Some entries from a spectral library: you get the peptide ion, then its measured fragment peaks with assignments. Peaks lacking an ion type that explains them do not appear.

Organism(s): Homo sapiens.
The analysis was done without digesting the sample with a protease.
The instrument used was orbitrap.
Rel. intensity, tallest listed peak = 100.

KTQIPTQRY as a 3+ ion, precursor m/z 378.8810
-----
	84.043(9) (immonium Q-NH3)
	84.081(70) (immonium K-NH3)
	86.097(96) (immonium L/I)
	101.071(3) (immonium Q)
	101.108(2) (a1)
	136.076(13) (immonium Y)
	212.103(2) (internal-TQ-H2O)
	212.139(14) (b2-H2O)
	213.122(2) (b2-NH3)
	230.113(40) (internal-TQ)
	230.150(3) (b2)
	242.148(2) (internal-QI)
	321.153(2) (y2-NH3)
	332.674(13) (y5 2+)
	338.182(4) (y2)
	340.198(4) (b3-H2O)
	341.182(14) (b3-NH3)
	343.197(6) (internal-TQI)
	358.208(29) (b3)
	443.295(6) (a4)
	449.214(7) (y3-NH3)
	454.266(2) (b4-NH3)
	466.241(21) (y3)
	471.292(12) (b4)
	483.267(10) (internal-PTQR)
	549.275(3) (y4-H2O)
	567.286(43) (y4)
	646.330(100) (y5-H2O)
	664.339(58) (y5)
	759.417(4) (y6-H2O)
-----
Posterior probability: 0.99